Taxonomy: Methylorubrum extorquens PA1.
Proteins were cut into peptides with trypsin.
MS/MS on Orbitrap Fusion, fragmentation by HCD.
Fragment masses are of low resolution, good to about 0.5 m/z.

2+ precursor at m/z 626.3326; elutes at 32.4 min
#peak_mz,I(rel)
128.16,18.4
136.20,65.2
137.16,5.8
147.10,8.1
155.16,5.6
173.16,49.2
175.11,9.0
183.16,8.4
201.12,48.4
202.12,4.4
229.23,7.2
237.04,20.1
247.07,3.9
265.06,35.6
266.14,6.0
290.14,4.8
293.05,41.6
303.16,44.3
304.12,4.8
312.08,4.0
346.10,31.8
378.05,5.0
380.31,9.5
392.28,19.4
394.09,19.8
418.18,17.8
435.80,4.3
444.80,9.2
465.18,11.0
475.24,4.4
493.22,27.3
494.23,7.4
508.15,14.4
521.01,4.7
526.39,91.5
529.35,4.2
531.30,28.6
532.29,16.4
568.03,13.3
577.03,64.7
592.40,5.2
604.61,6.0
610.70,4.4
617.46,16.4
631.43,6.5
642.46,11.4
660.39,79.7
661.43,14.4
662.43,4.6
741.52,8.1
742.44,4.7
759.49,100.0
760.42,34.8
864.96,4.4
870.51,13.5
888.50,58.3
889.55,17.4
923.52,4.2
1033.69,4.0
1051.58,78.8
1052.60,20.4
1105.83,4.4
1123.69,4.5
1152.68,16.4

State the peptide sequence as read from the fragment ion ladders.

Precursor (2+) at m/z 626.3326: neutral mass 1250.651 Da.

Starting from water plus a proton (19.018), the y series reads from the C-terminus:
y1 147.10: +128.08 = K/Q
y2 303.16: +156.06 = R
y3 418.18: +115.02 = D
y4 531.30: +113.12 = L/I
y5 660.39: +129.09 = E
y6 759.49: +99.10 = V
y7 888.50: +129.01 = E
y8 1051.58: +163.08 = Y
y9 1152.68: +101.10 = T
From the final y ion to the full peptide (MH+): 98.98 = V

Starting from a proton (1.007), the b series reads from the N-terminus:
b2 201.12: +200.11 = a gap that may be A + E, or L/I + S, or T + V (this step gives no order)
b4 493.22: +292.10 = a gap that may be E + Y (this step gives no order)
b5 592.40: +99.18 = V

Answer: the peptide is VTYEVEIDRK, with calculated mass 1250.651 Da. The ladders do not distinguish L from I or K from Q.

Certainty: 99%
Fragment ions: Y immonium = 136.20, y1+ = 147.10, a2+ = 173.16, b2-H2O+ = 183.16, b2+ = 201.12, y2+ = 303.16, b3-H2O+ = 346.10, y6++ = 380.31, y3+ = 418.18, y7-H2O++ = 435.80, y7++ = 444.80, a4+ = 465.18, b4-H2O+ = 475.24, b4+ = 493.22, b4+ isotope = 494.23, y8++ = 526.39, y4+ = 531.30, y9-H2O++ = 568.03, y9++ = 577.03, b5+ = 592.40, parent-H2O++ = 617.46, y5+ = 660.39, y5+ isotope = 661.43, y6-H2O+ = 741.52, y6+ = 759.49, y6+ isotope = 760.42, y7-H2O+ = 870.51, y7+ = 888.50, y7+ isotope = 889.55, y8+ = 1051.58, y8+ isotope = 1052.60, y9+ = 1152.68